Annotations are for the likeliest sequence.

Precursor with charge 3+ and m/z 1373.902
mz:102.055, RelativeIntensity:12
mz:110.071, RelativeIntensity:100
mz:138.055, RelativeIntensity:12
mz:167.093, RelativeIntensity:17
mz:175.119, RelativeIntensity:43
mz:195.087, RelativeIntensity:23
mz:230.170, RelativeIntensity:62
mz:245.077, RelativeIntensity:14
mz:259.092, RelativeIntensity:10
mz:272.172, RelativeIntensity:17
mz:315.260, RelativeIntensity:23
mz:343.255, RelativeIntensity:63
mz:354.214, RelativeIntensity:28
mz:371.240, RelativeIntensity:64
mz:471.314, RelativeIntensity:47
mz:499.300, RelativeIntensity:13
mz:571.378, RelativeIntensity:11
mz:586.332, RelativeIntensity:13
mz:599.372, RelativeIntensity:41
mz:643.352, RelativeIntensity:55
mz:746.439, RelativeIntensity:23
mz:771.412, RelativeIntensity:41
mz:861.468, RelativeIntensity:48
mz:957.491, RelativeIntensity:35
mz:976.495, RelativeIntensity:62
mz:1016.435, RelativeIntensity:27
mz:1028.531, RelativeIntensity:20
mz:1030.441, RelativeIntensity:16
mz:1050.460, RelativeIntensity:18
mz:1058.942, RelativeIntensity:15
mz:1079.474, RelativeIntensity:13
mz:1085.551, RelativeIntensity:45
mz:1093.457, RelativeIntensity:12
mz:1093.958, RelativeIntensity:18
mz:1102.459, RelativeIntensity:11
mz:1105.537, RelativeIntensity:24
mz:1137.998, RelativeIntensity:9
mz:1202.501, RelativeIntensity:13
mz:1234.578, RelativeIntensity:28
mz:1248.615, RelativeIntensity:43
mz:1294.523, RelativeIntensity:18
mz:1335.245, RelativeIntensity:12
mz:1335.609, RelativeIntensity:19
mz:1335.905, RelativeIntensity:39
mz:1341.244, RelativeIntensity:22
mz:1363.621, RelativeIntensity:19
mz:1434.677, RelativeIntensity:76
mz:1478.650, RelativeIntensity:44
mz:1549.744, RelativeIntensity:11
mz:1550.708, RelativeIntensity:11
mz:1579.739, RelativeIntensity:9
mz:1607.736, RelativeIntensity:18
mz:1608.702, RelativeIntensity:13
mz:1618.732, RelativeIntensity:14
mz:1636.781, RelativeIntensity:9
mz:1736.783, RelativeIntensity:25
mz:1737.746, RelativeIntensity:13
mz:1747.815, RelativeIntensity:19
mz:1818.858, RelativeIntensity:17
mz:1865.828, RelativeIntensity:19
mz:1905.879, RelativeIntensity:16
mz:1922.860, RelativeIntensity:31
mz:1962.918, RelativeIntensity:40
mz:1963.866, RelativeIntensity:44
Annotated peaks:
175.119 y(1) +R
371.240 y(3) +PV
499.300 y(4) +Q
586.332 y(5) +S
643.352 y(6) +G
771.412 y(7) +Q
957.491 y(8) +W
1028.531 y(9) +A
1085.551 y(10) +G
1248.615 y(11) +Y
1434.677 y(13) +GE
343.255 b(1) +[TMT6plex]-I
471.314 b(2) +Q
599.372 b(3) +Q
746.439 b(4) +F
861.468 b(5) +D
976.495 b(6) +D
1105.537 b(7) +E
1234.578 b(8) +E
1363.621 b(9) +E
1478.650 b(10) +D
1030.441 b(15)^2
1058.942 b(16)^2 +G
1102.459 b(17)^2 +S
1202.501 b(19)^2 +AE
354.214 y(3)-NH3
1618.732 y(15)-H3PO4
1050.460 y(20)-H3PO4^2
1093.457 b(17)-H2O^2
1294.523 b(21)-H3PO4^2
315.260 a(1)
571.378 a(3)
1341.244 p-H3PO4^3
167.093 int GH-CO
195.087 int GH
245.077 int DE
259.092 int EE
102.055 immonium E
110.071 immonium H
230.170 tag ion
1093.958 b(17)-H2O^2 M+1
Putative peptide: [TMT6plex]-IQQFDDEEEDEEEGHGSAES[Phospho]DGEYGAWQGSQPVR
Confidence: confident
Other candidates: none
Theoretical neutral mass: 4118.6766 Da | Intensity explained: 75% | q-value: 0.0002 | Species: Rattus norvegicus | Residues the ladder does not order: E11-H15, A18-E19, S20-D21, G22-E23, P32-V33

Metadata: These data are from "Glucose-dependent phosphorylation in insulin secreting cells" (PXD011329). The sample was prepared from Rattus norvegicus. Experimental condition: strain: INS-1E; material: cell lysate; medium: Krebs-Ringer bicarbonate HEPES buffer; extract: TiO2 phosphopeptide-enriched; multiplexed conditions: high glucose 16.7 mM and low glucose 2.5 mM at 5, 30 and 60 min. Digest: trypsin. What were the spectra measured on? LTQ Orbitrap Elite.